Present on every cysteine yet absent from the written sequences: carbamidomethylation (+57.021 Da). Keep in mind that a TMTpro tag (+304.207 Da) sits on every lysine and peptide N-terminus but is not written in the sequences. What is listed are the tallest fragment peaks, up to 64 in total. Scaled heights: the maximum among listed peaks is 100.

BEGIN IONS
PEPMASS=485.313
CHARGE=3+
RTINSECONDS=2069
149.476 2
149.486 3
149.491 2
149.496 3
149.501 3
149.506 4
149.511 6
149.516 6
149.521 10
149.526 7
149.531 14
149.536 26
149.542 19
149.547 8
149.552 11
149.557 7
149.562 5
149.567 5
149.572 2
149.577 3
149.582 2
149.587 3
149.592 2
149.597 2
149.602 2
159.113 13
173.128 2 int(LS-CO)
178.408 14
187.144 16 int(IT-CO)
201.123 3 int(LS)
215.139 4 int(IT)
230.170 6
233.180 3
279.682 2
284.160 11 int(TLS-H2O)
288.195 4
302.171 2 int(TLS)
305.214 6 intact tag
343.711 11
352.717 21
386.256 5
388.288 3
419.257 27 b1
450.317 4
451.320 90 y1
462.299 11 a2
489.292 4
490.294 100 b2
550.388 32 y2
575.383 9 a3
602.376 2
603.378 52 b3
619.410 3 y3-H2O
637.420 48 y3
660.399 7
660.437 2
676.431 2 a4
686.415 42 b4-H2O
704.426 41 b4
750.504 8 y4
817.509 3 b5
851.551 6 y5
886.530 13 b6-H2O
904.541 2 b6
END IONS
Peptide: NAITLSVK
ID confidence: near certain
Intensity explained: 67% | Species: Homo sapiens | Measured neutral mass: 1452.917 Da | Residues whose order the peaks leave open: none

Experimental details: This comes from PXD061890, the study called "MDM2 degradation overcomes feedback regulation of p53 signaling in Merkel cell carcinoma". The biological material was derived from Homo sapiens. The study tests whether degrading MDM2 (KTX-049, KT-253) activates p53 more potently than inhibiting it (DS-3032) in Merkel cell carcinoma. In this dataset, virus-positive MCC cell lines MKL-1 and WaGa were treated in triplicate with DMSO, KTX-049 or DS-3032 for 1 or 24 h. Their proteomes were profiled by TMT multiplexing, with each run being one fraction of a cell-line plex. Proteolysis: trypsin. The fragmentation method was HCD, and the measurements were made on Orbitrap Fusion Lumos.